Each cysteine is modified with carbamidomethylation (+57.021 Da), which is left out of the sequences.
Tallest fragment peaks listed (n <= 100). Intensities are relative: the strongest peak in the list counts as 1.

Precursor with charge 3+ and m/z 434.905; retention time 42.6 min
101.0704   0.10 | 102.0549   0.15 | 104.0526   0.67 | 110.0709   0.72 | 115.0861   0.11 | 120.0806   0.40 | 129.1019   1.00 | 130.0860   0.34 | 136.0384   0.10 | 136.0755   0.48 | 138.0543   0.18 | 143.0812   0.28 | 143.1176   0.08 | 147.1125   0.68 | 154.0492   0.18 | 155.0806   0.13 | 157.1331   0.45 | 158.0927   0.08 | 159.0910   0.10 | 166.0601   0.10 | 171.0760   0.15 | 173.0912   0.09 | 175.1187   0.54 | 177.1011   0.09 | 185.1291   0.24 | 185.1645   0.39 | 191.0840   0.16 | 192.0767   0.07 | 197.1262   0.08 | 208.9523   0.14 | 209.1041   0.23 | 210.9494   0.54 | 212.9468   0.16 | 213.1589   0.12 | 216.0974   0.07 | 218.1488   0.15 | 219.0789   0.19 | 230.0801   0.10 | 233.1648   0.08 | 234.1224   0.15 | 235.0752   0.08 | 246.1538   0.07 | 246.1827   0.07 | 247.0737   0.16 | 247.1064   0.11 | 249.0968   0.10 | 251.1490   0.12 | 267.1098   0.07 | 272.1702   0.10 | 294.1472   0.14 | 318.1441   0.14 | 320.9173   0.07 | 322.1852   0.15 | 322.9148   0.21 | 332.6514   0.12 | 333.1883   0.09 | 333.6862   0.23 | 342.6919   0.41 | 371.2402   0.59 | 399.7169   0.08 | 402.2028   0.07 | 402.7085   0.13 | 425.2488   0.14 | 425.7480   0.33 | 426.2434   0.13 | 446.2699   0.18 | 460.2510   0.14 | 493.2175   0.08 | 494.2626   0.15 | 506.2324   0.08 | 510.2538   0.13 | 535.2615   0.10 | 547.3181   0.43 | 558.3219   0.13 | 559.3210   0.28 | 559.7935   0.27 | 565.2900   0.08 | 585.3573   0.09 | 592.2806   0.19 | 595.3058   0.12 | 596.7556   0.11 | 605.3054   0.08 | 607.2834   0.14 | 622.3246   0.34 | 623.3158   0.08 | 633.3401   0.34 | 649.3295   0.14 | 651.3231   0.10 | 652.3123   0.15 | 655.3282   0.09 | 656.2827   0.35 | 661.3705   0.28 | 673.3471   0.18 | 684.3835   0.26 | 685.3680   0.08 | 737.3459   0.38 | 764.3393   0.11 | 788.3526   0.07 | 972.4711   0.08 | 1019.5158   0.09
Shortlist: {"LAVSSQRDDLAK": 0.90}
Mods: none; Molecular formula: C54H95N17O20; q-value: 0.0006; Measured neutral mass: 1301.693 Da
Explained peaks: immonium Q = 101.07 | y1-H2O = 129.10 | y1-NH3 = 130.09 | y1 = 147.11 | a2 = 157.13 | b2 = 185.13 | y2 = 218.15 | y9^2 = 510.25 | y10^2 = 559.79 | y11^2 = 595.31 | b9 = 972.47 | y9 = 1019.52

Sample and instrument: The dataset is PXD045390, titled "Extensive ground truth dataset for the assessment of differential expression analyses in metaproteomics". Proteins were proteolysed with trypsin. Precursors were fragmented using HCD; instrument: Orbitrap Exploris 480.